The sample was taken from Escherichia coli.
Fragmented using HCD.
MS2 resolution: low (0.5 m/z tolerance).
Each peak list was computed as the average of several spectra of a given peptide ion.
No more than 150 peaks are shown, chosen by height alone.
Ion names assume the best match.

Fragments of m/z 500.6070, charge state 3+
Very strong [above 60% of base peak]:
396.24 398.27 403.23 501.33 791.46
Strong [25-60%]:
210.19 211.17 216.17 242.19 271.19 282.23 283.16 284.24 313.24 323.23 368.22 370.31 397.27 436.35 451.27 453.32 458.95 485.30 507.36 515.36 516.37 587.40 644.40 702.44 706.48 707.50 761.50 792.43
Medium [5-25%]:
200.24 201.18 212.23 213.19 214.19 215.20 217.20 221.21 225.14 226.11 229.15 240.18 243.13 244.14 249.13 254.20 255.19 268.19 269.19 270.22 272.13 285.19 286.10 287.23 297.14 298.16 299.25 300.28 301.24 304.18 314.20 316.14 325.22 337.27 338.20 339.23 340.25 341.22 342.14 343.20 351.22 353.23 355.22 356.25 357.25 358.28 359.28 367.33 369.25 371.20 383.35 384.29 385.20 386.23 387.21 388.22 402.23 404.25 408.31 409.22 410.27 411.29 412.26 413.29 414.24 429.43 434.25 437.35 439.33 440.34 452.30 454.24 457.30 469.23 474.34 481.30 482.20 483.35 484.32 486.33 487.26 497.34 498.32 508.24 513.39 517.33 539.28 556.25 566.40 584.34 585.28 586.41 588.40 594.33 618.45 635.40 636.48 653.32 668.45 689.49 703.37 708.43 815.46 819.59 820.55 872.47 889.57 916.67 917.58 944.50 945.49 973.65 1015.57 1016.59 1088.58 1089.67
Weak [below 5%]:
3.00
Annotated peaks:
304.18	y2+ +ER
403.23	y3+ +V
516.37	y4+ +L
587.40	y5+ +A
702.44	y6+ +N[Deamidated]
815.46	y7+ +L
408.31	y7++
944.50	y8+ +E
1015.57	y9+ +A
386.23	b4+
485.30	b5+ +V
556.25	b6+ +A
368.22	b4-H2O+
457.30	b9++ or a5+
404.25	y3+ 13C
486.33	b5+ 13C
517.33	y4+ 13C
588.40	y5+ 13C
703.37	y6+ 13C
Shortlist:
* AVTNVAELN[Deamidated]ALVER (prob. 99%)
Mods: deamidation on N9; Matched intensity: 16%; Backbone bonds with an ion: 9 of 13; Order not shown by the fragments: A1-N4, E13-R14